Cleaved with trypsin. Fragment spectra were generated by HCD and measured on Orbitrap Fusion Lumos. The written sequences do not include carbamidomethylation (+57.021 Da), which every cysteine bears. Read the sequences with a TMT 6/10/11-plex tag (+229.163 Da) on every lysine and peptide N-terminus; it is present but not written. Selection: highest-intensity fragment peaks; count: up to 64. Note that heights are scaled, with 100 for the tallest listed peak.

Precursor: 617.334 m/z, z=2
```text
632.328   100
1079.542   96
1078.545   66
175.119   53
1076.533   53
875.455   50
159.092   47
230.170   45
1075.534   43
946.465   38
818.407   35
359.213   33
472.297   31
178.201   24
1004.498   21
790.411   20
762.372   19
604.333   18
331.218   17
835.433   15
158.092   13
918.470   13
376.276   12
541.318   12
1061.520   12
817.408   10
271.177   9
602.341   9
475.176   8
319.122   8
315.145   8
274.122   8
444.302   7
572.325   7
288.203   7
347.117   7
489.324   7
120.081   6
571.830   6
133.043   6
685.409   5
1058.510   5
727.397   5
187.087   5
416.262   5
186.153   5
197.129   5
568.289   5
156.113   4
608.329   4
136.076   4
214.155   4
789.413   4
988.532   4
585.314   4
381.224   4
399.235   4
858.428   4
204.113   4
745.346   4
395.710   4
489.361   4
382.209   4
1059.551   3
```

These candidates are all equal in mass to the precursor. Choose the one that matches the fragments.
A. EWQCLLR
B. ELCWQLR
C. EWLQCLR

Answer: B (ELCWQLR). b and y ions matched to peaks: 6 for A, 12 for B and 6 for C.

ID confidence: very strong
Fragment annotation: 175.12 [y1]; 288.20 [y2]; 416.26 [y3]; 602.34 [y4]; 762.37 [y5]; 875.46 [y6]; 359.21 [b1]; 472.30 [b2]; 632.33 [b3]; 818.41 [b4]; 946.47 [b5]; 1059.55 [b6]; 158.09 [y1-NH3]; 271.18 [y2-NH3]; 399.24 [y3-NH3]; 585.31 [y4-NH3]; 745.35 [y5-NH3]; 858.43 [y6-NH3]; 331.22 [a1]; 444.30 [a2]; 604.33 [a3]; 790.41 [a4]; 918.47 [a5]; 608.33 [p-H2O++]; 274.12 [int. LC]; 315.15 [int. WQ]; 319.12 [int. CW-CO]; 347.12 [int. CW]; 475.18 [int. CWQ]; 133.04 [C(cam) immonium]; 159.09 [W immonium]; 230.17 [whole tag]